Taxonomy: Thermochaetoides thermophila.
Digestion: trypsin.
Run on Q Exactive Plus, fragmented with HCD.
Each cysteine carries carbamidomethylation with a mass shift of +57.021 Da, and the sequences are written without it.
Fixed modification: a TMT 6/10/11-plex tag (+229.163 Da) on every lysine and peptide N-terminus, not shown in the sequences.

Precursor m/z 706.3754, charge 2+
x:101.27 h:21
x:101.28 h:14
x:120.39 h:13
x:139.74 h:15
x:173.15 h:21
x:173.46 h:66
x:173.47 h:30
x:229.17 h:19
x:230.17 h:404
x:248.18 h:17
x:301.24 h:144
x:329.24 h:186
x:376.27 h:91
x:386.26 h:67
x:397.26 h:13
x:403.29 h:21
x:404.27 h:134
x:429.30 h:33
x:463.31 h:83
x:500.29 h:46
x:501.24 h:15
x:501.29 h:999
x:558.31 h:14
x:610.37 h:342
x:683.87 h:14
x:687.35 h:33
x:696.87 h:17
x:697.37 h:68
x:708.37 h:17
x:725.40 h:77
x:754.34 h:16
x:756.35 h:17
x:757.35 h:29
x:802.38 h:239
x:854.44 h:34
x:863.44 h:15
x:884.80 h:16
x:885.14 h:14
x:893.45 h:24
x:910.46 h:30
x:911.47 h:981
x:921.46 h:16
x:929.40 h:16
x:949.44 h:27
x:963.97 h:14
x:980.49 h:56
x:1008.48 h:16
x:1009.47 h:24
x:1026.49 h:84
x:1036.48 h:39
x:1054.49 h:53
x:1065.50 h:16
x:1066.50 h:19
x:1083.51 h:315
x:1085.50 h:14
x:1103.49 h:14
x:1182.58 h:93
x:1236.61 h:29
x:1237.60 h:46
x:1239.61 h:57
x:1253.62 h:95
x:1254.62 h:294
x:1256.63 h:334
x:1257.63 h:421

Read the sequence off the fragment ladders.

The uncharged mass of the precursor at m/z 706.3754 (2+) is 1410.736 Da.

y ladder as read from the C-terminus, with water plus a proton (19.018) as the base:
y1 376.27: +357.25 = K(+229.16)
y2 463.31: +87.04 = S
y3 610.37: +147.06 = F
y4 725.40: +115.03 = D
y5 854.44: +129.04 = E
y6 911.47: +57.03 = G
y7 1026.49: +115.02 = maybe D
y8 1083.51: +57.02 = G
Mass difference, last y ion to MH+: 328.23 = V with the terminal +229.16

b-ion ladder, read starting at the N-terminus, from a single proton (1.007):
b1 329.24: +328.23 = V with the terminal +229.16
b2 386.26: +57.02 = G
b3 501.29: +115.03 = maybe D
b4 558.31: +57.02 = G
b5 687.35: +129.04 = E
b6 802.38: +115.03 = D
b7 949.44: +147.06 = F
b8 1036.48: +87.04 = S
The gap from the last b ion to the whole peptide (MH+, less water) is 357.25, which corresponds to K(+229.16)

Together the steps give VG(115.03 Da)GEDFSK, with each open stretch written as its mass.

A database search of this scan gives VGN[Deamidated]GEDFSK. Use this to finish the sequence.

- N[Deamidated]: calculated 115.027, observed 115.03
Peptide mass: 1410.740 Da (calculated).

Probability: 0.99
Peaks accounted for: 501.29 -> b3, 911.47 -> y6, 230.17 -> cleaved tag, 610.37 -> y3, 1083.51 -> y8, 802.38 -> b6, 329.24 -> b1, 301.24 -> a1, 376.27 -> y1, 1026.49 -> y7, 463.31 -> y2, 725.40 -> y4, 697.37 -> precursor-H2O²⁺, 386.26 -> b2, 1036.48 -> b8, 854.44 -> y5, 687.35 -> b5, 949.44 -> b7, 893.45 -> y6-H2O, 1009.47 -> y7-NH3, 1066.50 -> y8-H2O 13C, 708.37 -> y4-NH3, 1008.48 -> y7-H2O, 921.46 -> a7, 1065.50 -> y8-H2O, 558.31 -> b4